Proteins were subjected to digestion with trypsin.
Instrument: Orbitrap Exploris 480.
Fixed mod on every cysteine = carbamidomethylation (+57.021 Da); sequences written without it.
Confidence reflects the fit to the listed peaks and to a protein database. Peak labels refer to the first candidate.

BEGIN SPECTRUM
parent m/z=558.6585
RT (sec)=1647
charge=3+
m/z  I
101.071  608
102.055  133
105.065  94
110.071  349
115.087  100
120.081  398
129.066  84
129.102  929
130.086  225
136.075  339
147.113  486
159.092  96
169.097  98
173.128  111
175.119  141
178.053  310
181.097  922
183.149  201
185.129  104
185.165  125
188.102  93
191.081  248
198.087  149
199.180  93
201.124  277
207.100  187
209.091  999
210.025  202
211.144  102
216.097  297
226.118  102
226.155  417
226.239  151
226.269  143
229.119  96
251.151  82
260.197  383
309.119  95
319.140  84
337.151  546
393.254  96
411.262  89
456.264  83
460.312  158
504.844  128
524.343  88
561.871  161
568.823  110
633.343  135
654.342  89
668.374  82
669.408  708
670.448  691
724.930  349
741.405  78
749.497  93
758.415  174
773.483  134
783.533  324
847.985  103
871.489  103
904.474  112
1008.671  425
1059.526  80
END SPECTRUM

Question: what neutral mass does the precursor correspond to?
1672.954 Da = 3 × (m/z − 1.00728).

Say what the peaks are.
Imm-Q at 101.071; y1-H2O at 129.102; y1-NH3 at 130.086; y1 at 147.113; internal-LS-CO at 173.128; a2 at 181.097; internal-LP-CO at 183.149; internal-QS-CO at 188.102; b2-H2O at 191.081; internal-QS-H2O at 198.087; internal-LS at 201.124; b2 at 209.091; internal-LP at 211.144; internal-QS at 216.097; internal-PQ at 226.118; internal-PK at 226.155; y2 at 260.197; b3-H2O at 319.140; b3 at 337.151; internal-LPLS at 411.262; y4 at 460.312; y9++ at 504.844; internal-PLSIL at 524.343; y10++ at 561.871; y12++ at 669.408; y6 at 670.448; y13-NH3++ at 724.930; y7 at 783.533; y9 at 1008.671

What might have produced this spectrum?
#1 [Gln->pyro-Glu]-QPQSQNPKLPLSILK [99%]